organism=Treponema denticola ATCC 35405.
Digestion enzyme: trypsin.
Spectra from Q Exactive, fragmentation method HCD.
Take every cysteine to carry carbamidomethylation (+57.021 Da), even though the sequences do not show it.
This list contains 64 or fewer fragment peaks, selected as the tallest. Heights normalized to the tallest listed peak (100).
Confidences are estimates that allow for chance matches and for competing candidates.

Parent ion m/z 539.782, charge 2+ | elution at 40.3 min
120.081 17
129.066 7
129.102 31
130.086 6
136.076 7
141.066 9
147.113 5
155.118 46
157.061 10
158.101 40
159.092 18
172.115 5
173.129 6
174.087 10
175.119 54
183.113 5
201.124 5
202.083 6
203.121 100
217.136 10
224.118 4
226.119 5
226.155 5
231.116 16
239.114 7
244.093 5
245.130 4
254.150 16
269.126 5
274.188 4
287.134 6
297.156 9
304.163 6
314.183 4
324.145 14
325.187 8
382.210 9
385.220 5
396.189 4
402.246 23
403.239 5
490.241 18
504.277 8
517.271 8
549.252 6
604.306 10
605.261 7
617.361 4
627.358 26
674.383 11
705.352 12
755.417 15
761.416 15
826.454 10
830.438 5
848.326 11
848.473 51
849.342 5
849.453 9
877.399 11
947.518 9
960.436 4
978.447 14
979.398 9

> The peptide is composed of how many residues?
Number of residues: 10.

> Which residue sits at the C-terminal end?
Arginine [R].

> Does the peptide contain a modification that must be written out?
No.

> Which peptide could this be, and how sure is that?
MVSSGLTVER
Reliability: 0.99
Also possible: none

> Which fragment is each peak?
203.121 -> a(2); 175.119 -> y(1); 231.116 -> b(2); 761.416 -> y(7); 674.383 -> y(6); 947.518 -> y(9); 504.277 -> y(4); 287.134 -> y(2)-17; 304.163 -> y(2); 830.438 -> y(8)-18; 385.220 -> y(3)-18; 617.361 -> y(5)